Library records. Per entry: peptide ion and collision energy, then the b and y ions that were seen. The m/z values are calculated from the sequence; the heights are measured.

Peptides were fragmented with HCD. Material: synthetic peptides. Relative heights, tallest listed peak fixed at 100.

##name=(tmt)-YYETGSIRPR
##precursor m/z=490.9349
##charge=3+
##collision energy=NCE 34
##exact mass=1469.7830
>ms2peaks
175.119 23 y(1)
214.640 2 y(3)++
271.182 7 y(4)++
272.172 38 y(2)
314.698 4 y(5)++
343.209 8 y(6)++
393.234 39 b(1)
393.733 100 y(7)++
428.273 4 y(3)
458.254 4 y(8)++
539.786 28 y(9)++
541.357 3 y(4)
556.297 63 b(2)
600.317 11 b(8)++
648.843 12 b(9)++
685.339 54 b(3)
843.409 8 b(5)
915.501 3 y(8)
930.441 5 b(6)
1043.525 1 b(7)
1078.564 2 y(9)

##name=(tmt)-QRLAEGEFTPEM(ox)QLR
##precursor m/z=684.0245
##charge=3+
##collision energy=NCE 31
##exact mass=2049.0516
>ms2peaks
120.081 11 imm F
175.119 33 y(1)
257.669 11 b(2)++
395.200 33 y(6)++
414.250 33 b(5)++
507.283 56 b(7)++
580.817 44 b(8)++
631.341 100 b(9)++
744.388 44 b(11)++
789.392 44 y(6)
890.440 11 y(7)
1013.558 11 b(7)

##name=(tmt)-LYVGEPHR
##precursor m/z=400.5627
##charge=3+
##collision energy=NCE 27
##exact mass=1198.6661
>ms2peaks
156.593 1 y(2)++
175.119 16 y(1)
205.119 61 y(3)++
298.151 5 y(5)++
312.178 14 y(2)
343.254 24 b(1)
347.685 2 y(6)++
409.231 100 y(3)
506.318 82 b(2)
538.273 6 y(4)
595.295 37 y(5)
605.386 18 b(3)
662.407 41 b(4)
694.363 2 y(6)
791.450 12 b(5)

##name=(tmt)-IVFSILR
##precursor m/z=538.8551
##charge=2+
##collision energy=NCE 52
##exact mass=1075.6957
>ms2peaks
175.119 100 y(1)
288.203 13 y(2)
343.254 64 b(1)
401.287 2 y(3)
442.323 53 b(2)
488.319 4 y(4)
589.391 31 b(3)
635.388 3 y(5)
676.423 17 b(4)
734.456 4 y(6)

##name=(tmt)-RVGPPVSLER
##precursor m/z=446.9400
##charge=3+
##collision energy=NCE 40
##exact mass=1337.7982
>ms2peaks
175.119 100 y(1)
193.639 28 b(1)++
243.174 2 b(2)++
271.684 17 b(3)++
304.162 7 y(2)
320.211 38 b(4)++
350.703 3 y(6)++
368.737 29 b(5)++
386.271 7 b(1)
399.229 5 y(7)++
417.246 8 y(3)
418.271 15 b(6)++
461.787 37 b(7)++
504.278 46 y(4)
518.329 6 b(8)++
542.361 5 b(3)
582.851 8 b(9)++
603.346 26 y(5)
700.399 63 y(6)
797.452 9 y(7)
835.535 2 b(6)
854.473 10 y(8)
922.567 7 b(7)
953.541 7 y(9)

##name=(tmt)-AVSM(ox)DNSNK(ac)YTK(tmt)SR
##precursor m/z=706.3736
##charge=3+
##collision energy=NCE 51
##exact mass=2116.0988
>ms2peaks
175.119 29 y(1)
262.151 10 y(2)
301.207 100 b(1)
310.208 10 y(3)++
360.732 3 y(4)++
400.276 46 b(2)
442.264 3 y(5)++
487.308 30 b(3)
527.316 1 y(6)++
584.338 5 y(7)++
619.409 2 y(3)
627.854 1 y(8)++
634.343 1 b(4)
684.875 3 y(9)++
720.457 5 y(4)
883.520 5 y(5)
1254.700 2 y(8)
1368.743 2 y(9)

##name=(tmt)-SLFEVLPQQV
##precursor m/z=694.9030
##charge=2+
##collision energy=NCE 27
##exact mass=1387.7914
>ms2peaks
246.145 13 y(2)
374.203 2 y(3)
471.256 60 y(4)
577.355 2 b(3)
584.340 6 y(5)
706.397 7 b(4)
805.466 29 b(5)
918.550 100 b(6)
1143.661 9 b(8)